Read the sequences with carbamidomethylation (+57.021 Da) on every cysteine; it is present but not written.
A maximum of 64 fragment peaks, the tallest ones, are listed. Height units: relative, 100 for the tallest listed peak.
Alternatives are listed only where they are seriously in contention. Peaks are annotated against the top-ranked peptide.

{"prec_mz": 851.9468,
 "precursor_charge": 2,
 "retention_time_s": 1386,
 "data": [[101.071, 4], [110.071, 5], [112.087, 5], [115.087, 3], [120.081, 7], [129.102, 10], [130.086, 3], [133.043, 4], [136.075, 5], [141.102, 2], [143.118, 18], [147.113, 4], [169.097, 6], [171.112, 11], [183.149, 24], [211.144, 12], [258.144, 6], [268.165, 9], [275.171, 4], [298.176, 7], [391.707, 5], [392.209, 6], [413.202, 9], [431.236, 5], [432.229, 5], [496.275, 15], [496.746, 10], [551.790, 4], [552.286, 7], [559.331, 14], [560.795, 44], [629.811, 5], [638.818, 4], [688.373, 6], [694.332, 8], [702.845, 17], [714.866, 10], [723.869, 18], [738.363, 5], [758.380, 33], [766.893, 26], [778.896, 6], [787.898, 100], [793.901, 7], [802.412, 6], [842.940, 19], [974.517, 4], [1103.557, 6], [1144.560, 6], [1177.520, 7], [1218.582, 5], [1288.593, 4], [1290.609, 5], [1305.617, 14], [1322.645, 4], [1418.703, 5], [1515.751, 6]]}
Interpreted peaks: y1 147.113 | y2 275.171 | y5 559.331 | y6 688.373 | y8(2+) 496.275 | y9(2+) 560.795 | y11 1322.645 | y13(2+) 766.893 | y14(2+) 802.412 | b2 171.112 | b3 268.165 | b10 1144.560 | b13(2+) 714.866 | b14(2+) 778.896 | y1-18 129.102 | y1-17 130.086 | y2-17 258.144 | y8-17 974.517 | y9-17 1103.557 | y9-18(2+) 551.790 | y9-17(2+) 552.286 | y10-17 1218.582 | y11-17 1305.617 | y12-17 1418.703 | y13-17 1515.751 | y13-17(2+) 758.380 | y14-17(2+) 793.901 | a2 143.118 | precursor-18(2+) 842.940 | internal-AP-28 141.102 | internal-AP 169.097 | internal-PL-28 183.149 | internal-PL 211.144 | internal-PLS 298.176 | internal-PLSD 413.202 | Q immonium 101.071 | R-17 immonium 112.087 | F immonium 120.081
Rank 1: VAPLSDEFREGARQK (prob. 0.99)
Modifications: none
Calculated mass: 1701.8798 Da
Error: -0.5 ppm
Explained intensity: 64%
From protein: Apolipoprotein A-I (APOA1, A0A3Q2KK07)
Position in protein: 120-134
Order not fixed by the main ion series: S5-D6, F8-R9, G11-R13

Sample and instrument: The sample material stems from Equus caballus. The sample was digested using trypsin. Tandem mass spectra were obtained on Q Exactive.